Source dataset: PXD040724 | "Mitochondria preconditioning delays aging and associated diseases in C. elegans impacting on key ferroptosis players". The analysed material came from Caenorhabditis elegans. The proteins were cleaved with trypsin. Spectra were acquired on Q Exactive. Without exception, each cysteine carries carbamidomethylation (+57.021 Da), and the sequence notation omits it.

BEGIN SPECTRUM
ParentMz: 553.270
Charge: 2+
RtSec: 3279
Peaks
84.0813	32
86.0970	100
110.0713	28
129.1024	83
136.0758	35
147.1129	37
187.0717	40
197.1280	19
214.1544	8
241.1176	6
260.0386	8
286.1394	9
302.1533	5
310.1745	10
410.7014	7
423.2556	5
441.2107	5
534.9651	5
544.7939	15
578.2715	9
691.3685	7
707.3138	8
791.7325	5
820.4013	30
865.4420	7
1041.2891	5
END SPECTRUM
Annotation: 147.1129 = y1 +K | 441.2107 = y3 +YM | 578.2715 = y4 +H | 707.3138 = y5 +E | 820.4013 = y6 +I | 410.7014 = y6++ | 187.0717 = b2 +DA | 286.1394 = b3 +V | 129.1024 = y1-H2O | 84.0813 = K-NH3 immonium | 86.0970 = L/I immonium | 110.0713 = H immonium | 136.0758 = Y immonium
Rank 1: DAVIEHYMK (99%)
PTMs: none
Calculated monoisotopic mass: 1104.5274 Da
Explained intensity: 80%
Cleavages seen: 6 of 8
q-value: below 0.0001
Source protein: NADH dehydrogenase [ubiquinone] 1 subunit C2 (nduc-2, Q9BL33)
Protein positions: 96-104
Species: Caenorhabditis elegans